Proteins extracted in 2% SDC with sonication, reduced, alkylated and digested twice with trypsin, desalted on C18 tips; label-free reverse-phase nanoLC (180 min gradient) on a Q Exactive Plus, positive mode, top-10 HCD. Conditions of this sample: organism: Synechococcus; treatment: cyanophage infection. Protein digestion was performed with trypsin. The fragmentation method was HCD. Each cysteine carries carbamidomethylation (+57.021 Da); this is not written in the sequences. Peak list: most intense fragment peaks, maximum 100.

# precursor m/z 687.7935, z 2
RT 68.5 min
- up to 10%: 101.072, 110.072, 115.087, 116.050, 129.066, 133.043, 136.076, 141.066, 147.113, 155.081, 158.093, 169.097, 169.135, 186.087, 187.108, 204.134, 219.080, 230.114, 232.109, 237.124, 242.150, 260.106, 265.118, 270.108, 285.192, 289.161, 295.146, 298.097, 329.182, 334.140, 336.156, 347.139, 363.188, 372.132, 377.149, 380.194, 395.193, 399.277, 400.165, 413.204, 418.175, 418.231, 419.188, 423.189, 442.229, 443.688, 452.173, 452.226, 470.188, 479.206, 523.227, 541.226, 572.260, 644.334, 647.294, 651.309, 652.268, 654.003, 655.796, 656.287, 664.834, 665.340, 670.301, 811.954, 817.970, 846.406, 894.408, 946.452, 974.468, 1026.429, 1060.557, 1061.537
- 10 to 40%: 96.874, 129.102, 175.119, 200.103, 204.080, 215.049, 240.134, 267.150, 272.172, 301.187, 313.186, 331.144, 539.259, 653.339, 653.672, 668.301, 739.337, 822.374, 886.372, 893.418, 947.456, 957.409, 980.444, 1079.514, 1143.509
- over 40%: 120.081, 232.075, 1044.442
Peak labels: 175.119 [y1] | 289.161 [y2] | 452.226 [y3] | 539.259 [y4] | 668.301 [y5] | 739.337 [y6] | 886.372 [y7] | 443.688 [y7^2] | 957.409 [y8] | 479.206 [y8^2] | 1044.442 [y9] | 1143.509 [y10] | 572.260 [y10^2] | 652.268 [y11^2] | 232.075 [b2] | 331.144 [b3] | 418.175 [b4] | 158.093 [y1-NH3] | 822.374 [y7-CH4SO] | 980.444 [y9-CH4SO] | 1026.429 [y9-H2O] | 1079.514 [y10-CH4SO] | 400.165 [b4-H2O] | 204.080 [a2] | 655.796 [prec-CH4SO^2] | 169.097 [int VS-H2O] | 187.108 [int VS] | 219.080 [int AM[Oxidation]] | 232.109 [int CV-CO] | 260.106 [int CV] | 347.139 [int CVS] | 377.149 [int SAM[Oxidation]A] | 133.043 [imm(C(cam))] | 136.076 [imm(Y)]
Candidates:
#1 ACVSAM[Oxidation]AESYNR, 0.99
Modified residues: oxidation on M6; Precursor error: +1.5 ppm; Explained intensity: 53%; Bonds covered: 11 of 11; Precursor neutral mass: 1373.572 Da; Order not fixed by the main ion series: none